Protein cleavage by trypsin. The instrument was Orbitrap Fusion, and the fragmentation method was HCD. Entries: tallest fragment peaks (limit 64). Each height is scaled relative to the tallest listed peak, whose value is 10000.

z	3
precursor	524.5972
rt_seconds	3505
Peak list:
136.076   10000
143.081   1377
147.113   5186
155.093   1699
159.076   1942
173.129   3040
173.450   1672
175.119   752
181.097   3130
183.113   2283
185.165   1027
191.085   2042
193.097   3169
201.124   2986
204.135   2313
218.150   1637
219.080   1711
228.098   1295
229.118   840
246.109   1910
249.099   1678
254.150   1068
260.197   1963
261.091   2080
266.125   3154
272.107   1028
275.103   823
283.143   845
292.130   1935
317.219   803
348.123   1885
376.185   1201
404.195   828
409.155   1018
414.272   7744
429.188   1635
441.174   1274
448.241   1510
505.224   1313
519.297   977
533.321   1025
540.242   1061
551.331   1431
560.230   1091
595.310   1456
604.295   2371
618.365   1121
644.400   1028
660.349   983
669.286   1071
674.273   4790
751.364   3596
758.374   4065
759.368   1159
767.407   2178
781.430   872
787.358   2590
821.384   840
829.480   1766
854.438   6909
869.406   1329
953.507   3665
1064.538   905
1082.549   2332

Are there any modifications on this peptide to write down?
No, none to report.

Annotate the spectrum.
147.113: y(1) +K; 204.135: y(2) +G; 317.219: y(3) +L; 414.272: y(4) +P; 551.331: y(5) +H; 767.407: y(7) +SE; 854.438: y(8) +S; 953.507: y(9) +V; 1082.549: y(10) +E; 201.124: b(2) +IS; 1064.538: y(10)-18; 183.113: b(2)-18; 254.150: b(3)-18; 173.129: a(2); 228.098: internal SAS-18; 246.109: internal SAS; 348.123: internal SME; 441.174: internal SSEH

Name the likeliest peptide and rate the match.
ISASMEVSSEHPLGK
How sure: very strong
Looks chimeric with: HQYMNILK (2+, m/z 523.78): 260.197: y(2); 266.125: b(2); 429.188: b(3); 560.230: b(4); 618.365: y(5); 674.273: b(5); 781.430: y(6); 787.358: b(6)